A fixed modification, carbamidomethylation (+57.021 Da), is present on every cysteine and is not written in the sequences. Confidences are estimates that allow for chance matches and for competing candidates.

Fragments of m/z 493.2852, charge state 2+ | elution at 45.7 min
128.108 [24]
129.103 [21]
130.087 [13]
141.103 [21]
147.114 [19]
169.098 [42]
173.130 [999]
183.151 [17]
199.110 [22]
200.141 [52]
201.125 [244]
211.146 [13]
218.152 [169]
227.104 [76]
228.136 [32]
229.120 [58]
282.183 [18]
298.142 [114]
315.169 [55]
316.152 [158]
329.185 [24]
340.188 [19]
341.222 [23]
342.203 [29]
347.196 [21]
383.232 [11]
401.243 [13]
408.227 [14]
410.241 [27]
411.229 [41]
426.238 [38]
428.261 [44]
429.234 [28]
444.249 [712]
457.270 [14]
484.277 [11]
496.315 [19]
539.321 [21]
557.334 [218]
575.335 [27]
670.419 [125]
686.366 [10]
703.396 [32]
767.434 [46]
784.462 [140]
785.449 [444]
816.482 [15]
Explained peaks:
147.114 → y1 +K
218.152 → y2 +A
347.196 → y3 +E
444.249 → y4 +P
557.334 → y5 +L
670.419 → y6 +L
785.449 → y7 +N(deam)
201.125 → b2 +SL
316.152 → b3 +N(deam)
429.234 → b4 +L
129.103 → y1-H2O
130.087 → y1-NH3
200.141 → y2-H2O
329.185 → y3-H2O
426.238 → y4-H2O
539.321 → y5-H2O
767.434 → y7-H2O
298.142 → b3-H2O
411.229 → b4-H2O
173.130 → a2
401.243 → a4
484.277 → prec-H2O++
183.151 → int(LP-CO)
199.110 → int(PE-CO)
211.146 → int(LP)
227.104 → int(PE)
229.120 → int(LN(deam))
340.188 → int(LPE)
342.203 → int(LN(deam)L)
Proposed peptide: SLN(deam)LLPEAK
Assignment confidence: 0.99
Modified residues: deamidation on N3
Formula: C44H76N10O15
Monoisotopic mass: 984.5492 Da
Explained intensity: 87%
Precursor neutral mass: 984.556 Da
Order not fixed by the main ion series: S1-L2

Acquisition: The sample analysed here came from Homo sapiens. The digesting enzyme was trypsin. Fragmentation: HCD.